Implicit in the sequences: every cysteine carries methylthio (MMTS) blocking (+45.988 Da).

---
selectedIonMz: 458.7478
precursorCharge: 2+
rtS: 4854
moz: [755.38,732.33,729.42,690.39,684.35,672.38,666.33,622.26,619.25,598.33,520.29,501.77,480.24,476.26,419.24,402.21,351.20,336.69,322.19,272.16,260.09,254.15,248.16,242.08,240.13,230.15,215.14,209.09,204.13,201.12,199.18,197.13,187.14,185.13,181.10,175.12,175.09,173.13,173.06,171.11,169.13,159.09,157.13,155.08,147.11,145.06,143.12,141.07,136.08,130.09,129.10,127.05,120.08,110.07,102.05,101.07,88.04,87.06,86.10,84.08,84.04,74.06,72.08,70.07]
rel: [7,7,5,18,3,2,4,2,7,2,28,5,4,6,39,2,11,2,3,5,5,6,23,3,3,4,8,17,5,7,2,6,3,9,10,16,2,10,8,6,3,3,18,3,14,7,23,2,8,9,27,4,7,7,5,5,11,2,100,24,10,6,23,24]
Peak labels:
ion	m/z
y1 +R	175.12
y2 +F	322.19
y3 +P	419.24
y4 +T	520.29
y6 +GL	690.39
y3-NH3	402.21
y6-H2O	672.38
y6-H2O^2+	336.69
b2-H2O	209.09
b5-H2O	480.24
a1	102.05
internal GL-CO	143.12
internal PG	155.08
internal GL	171.11
internal LT-CO	187.14
internal LT-H2O	197.13
internal LT	215.14
internal GLT-H2O	254.15
internal GLT	272.16
P immonium	70.07
T immonium	74.06
E-H2O immonium	84.04
L/I immonium	86.10
F immonium	120.08
Leading candidate: EPGLTPFR, 99%
Modified residues: none | Formula: C42H65N11O12 | Precursor mass error: -0.4 ppm | Explained intensity: 52% | Bond coverage: 5 of 7 | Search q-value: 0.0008 | From protein: Sterol-4-alpha-carboxylate 3-dehydrogenase ERG26, decarboxylating (ERG26, P53199) | Location: 300-307 | Observed mass: 915.481 Da | Order taken from the database: E1-P2, G3-L4

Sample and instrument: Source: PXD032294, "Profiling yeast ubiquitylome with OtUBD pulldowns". Sample: Saccharomyces cerevisiae. Recorded for this sample: material: whole cell lysate, affinity pulldown eluate; medium: YPD; time: mid-exponential phase. Proteolysis was carried out with trypsin. MS used: Q Exactive.